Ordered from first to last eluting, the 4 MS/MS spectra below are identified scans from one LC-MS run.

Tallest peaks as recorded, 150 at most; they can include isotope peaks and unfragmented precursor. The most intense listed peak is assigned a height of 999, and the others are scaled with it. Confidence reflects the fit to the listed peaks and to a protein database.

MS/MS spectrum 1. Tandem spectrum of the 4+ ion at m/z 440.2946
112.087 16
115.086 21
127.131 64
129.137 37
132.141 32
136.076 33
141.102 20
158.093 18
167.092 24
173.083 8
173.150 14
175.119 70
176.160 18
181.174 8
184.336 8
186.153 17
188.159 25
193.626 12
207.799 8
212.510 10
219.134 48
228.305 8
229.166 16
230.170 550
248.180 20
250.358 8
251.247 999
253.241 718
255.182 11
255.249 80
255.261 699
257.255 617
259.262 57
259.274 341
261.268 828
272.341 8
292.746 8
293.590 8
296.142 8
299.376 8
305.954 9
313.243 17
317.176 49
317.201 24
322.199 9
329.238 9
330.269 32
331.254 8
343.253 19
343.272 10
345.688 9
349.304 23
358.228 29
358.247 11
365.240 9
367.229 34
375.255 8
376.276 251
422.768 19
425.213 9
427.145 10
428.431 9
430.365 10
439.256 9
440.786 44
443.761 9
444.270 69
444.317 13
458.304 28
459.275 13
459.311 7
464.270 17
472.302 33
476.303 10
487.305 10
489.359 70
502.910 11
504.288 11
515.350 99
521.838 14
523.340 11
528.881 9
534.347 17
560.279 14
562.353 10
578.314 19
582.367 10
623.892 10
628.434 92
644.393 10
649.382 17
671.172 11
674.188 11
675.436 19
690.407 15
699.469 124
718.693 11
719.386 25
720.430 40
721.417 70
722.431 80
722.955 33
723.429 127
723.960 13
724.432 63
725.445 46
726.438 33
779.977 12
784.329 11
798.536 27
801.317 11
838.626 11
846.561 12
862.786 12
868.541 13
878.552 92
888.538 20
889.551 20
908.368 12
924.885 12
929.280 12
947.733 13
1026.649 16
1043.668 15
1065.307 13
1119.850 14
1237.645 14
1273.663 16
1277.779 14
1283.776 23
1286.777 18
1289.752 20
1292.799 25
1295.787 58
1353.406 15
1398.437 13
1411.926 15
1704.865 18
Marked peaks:
- 376.276: y1 +K[TMT6plex]
- 1043.668: y7
- 358.228: b1 +[TMT6plex]-Q
- 358.247: b2++ +K[TMT6plex]
- 422.768: b3++ +E
- 472.302: b4++ +V
- 521.838: b5++ +V
- 515.350: y2-NH3
- 628.434: y3-NH3
- 699.469: y4-NH3
- 798.536: y5-NH3
- 1026.649: y7-NH3
- 112.087: immonium R-NH3
- 230.170: whole tag
- 127.131: reporter
- 129.137: reporter
Plausible peptides: {"[TMT6plex]-QK[TMT6plex]EVVALRK[TMT6plex]": 0.90}
Error: -0.2 ppm; Source protein: Citrate synthase (MGAL_10B048303, A0A8B6C153); Residues whose order the peaks leave open: A6-R8

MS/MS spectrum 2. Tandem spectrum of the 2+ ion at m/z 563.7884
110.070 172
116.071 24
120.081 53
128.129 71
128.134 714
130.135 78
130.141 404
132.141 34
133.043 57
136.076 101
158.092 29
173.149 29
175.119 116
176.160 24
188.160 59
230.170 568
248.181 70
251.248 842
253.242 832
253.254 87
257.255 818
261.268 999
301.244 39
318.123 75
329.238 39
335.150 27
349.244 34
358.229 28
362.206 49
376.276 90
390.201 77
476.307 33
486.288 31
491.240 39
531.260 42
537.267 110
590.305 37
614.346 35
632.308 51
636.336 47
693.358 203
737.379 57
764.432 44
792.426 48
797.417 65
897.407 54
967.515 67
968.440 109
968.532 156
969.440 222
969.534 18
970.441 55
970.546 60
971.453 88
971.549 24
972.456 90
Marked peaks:
- 175.119: y1 +R
- 335.150: y2 +C[Carbamidomethyl]
- 491.240: y4 +GV
- 590.305: y5 +V
- 737.379: y6 +F
- 390.201: b1 +[TMT6plex]-C[Carbamidomethyl]
- 537.267: b2 +F
- 636.336: b3 +V
- 693.358: b4 +G
- 792.426: b5 +V
- 158.092: y1-NH3
- 318.123: y2-NH3
- 362.206: a1
- 764.432: a5
- 120.081: immonium F
- 133.043: immonium C(cam)
- 230.170: whole tag
- 128.129: reporter
- 128.134: reporter
- 130.135: reporter
- 130.141: reporter
Plausible peptides: {"[TMT6plex]-C[Carbamidomethyl]FVGVC[Carbamidomethyl]R": 0.90}
Error: -0.3 ppm; Source protein: PH domain-containing protein (MGAL_10B044939, A0A8B6BZI0); Residues whose order the peaks leave open: none

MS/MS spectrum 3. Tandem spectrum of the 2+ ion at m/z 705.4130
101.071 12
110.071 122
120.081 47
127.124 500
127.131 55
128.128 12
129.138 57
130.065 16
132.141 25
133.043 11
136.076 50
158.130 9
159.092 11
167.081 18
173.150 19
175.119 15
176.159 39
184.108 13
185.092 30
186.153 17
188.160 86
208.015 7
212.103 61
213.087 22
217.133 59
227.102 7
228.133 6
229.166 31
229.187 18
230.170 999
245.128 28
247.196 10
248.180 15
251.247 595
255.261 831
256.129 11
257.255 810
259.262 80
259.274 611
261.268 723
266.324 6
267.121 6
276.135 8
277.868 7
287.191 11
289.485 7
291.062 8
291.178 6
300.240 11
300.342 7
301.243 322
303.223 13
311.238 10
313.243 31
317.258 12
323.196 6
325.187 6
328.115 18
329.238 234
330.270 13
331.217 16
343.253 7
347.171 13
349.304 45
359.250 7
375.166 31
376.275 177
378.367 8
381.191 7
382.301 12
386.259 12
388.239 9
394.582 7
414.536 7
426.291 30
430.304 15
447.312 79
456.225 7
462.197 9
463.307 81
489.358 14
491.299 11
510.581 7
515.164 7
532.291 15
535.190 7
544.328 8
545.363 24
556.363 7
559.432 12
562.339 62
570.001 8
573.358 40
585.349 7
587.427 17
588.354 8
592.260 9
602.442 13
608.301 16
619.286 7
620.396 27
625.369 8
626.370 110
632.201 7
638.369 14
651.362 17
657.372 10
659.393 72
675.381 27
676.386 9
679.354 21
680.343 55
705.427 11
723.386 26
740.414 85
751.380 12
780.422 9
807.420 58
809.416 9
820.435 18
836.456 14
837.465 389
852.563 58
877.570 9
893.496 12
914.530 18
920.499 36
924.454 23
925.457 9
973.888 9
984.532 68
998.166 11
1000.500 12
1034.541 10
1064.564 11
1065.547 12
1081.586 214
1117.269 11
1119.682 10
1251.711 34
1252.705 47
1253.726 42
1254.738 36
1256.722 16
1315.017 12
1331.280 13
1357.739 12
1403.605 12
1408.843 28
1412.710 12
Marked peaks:
- 376.275: y1 +K[TMT6plex]
- 463.307: y2 +S
- 626.370: y3 +Y
- 740.414: y4 +N
- 837.465: y5 +P
- 984.532: y6 +F
- 1081.586: y7 +P
- 329.238: b1 +[TMT6plex]-V
- 426.291: b2 +P
- 573.358: b3 +F
- 1034.541: b7
- 359.250: y1-NH3
- 723.386: y4-NH3
- 820.435: y5-NH3
- 1064.564: y7-NH3
- 532.291: y7-H2O++
- 301.243: a1
- 545.363: a3
- 375.166: int PNY
- 456.225: int PFPN
- 462.197: int PNYS
- 619.286: int PFPNY
- 120.081: immonium F
- 136.076: immonium Y
- 230.170: whole tag
- 127.124: reporter
- 127.131: reporter
- 128.128: reporter
- 129.138: reporter
Plausible peptides: {"[TMT6plex]-VPFPNYSK[TMT6plex]": 0.99}
Error: -0.4 ppm; Source protein: Amine oxidase (MGAL_10B017366, A0A8B6DLG4); Residues whose order the peaks leave open: none

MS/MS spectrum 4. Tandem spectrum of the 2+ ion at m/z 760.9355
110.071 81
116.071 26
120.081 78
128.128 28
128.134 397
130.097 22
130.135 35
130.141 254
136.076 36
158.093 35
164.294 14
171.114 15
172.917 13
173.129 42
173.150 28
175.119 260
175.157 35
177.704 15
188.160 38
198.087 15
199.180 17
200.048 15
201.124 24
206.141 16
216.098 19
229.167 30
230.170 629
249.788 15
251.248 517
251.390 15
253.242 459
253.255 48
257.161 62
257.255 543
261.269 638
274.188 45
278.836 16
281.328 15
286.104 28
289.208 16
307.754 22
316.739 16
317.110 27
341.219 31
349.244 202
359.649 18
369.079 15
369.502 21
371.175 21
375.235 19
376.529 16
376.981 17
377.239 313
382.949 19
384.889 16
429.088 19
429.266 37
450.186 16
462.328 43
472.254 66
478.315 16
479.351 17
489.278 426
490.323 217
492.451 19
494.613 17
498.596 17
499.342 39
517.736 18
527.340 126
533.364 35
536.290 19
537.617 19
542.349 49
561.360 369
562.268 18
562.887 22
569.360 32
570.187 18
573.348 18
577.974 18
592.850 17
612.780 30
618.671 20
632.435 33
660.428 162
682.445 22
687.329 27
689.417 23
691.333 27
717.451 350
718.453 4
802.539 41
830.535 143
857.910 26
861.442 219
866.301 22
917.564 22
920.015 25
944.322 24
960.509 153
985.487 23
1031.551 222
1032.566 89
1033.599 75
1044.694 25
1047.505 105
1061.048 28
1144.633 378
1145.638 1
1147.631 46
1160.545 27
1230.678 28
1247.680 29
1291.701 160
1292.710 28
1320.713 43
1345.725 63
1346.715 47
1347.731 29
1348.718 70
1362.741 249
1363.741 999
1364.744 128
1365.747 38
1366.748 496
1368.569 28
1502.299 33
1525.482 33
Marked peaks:
- 175.119: y1 +R
- 274.188: y2 +V
- 375.235: y3 +T
- 489.278: y4 +N
- 691.333: y6 +SD
- 861.442: y8 +GL
- 960.509: y9 +V
- 1031.551: y10 +A
- 1144.633: y11 +L
- 377.239: b1 +[TMT6plex]-F
- 490.323: b2 +L
- 561.360: b3 +A
- 660.428: b4 +V
- 717.451: b5 +G
- 830.535: b6 +L
- 917.564: b7 +S
- 1247.680: b10 +DNT
- 158.093: y1-NH3
- 257.161: y2-NH3
- 472.254: y4-NH3
- 349.244: a1
- 462.328: a2
- 533.364: a3
- 632.435: a4
- 802.539: a6
- 317.110: int SDN
- 341.219: int LAVG
- 120.081: immonium F
- 230.170: whole tag
- 128.128: reporter
- 128.134: reporter
- 130.135: reporter
- 130.141: reporter
- 718.453: b5 13C
- 1145.638: y11 13C
Plausible peptides: {"[TMT6plex]-FLAVGLSDNTVR": 0.99}
Error: +0.2 ppm; Residues whose order the peaks leave open: none

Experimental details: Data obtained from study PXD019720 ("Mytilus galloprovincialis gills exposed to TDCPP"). The sample comes from Mytilus galloprovincialis. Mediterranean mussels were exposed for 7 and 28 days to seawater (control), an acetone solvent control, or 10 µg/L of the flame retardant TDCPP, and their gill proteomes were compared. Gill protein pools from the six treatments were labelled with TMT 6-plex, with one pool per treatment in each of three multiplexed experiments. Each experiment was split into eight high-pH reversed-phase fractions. Conditions of this sample: run type: fraction series; material: gills; mixed conditions: control, solvent control (acetone) and TDCPP 10 µg/L at 7 and 28 days; extract: high pH reversed-phase peptide fraction; fraction: fraction 7. Peptides were generated by digestion with trypsin. The spectra were recorded on LTQ Orbitrap Elite.